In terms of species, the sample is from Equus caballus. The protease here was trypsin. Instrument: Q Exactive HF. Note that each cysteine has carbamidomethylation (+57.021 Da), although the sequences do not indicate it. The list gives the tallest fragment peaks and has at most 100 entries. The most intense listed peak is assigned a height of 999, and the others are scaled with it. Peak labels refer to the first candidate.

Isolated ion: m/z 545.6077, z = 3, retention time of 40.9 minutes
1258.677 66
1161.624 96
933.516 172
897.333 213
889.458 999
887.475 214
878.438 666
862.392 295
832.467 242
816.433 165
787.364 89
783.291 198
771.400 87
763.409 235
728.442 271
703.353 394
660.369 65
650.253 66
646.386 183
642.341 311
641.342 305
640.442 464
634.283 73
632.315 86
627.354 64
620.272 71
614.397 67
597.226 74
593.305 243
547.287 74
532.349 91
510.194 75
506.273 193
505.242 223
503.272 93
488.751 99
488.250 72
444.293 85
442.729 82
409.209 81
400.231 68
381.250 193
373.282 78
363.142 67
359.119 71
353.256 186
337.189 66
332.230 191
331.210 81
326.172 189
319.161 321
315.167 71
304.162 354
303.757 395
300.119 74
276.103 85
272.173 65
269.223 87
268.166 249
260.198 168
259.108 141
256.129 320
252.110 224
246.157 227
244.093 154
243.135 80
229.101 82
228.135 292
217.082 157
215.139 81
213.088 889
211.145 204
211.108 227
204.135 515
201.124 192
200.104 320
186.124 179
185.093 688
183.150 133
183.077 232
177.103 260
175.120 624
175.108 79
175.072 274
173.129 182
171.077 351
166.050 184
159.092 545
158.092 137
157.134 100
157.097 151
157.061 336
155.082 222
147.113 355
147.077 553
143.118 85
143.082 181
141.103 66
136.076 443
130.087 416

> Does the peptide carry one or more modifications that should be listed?
No, none to report.

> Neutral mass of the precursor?
The expression (m/z − 1.00728) × 3 evaluates to 1633.801 Da.

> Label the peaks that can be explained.
147.077,a2
159.092,immonium W
204.135,y2
130.087,y1-NH3
147.113,y1
157.061,b2-H2O
175.072,b2
832.467,y7
332.230,y3
646.386,y6
186.124,y2-H2O
933.516,y8
244.093,b3-H2O
1161.624,y10
532.349,y5
359.119,b4-H2O
1258.677,y11

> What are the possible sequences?
SSSDPDLTWNSLKGK - high, 99%

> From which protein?
Serotransferrin (TF, P27425), residues 457 to 471 (other genes whose proteins hold it: 1).

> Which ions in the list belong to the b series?
b2.

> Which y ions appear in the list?
y1, y2, y3, y5, y6, y7, y8, y10 and y11.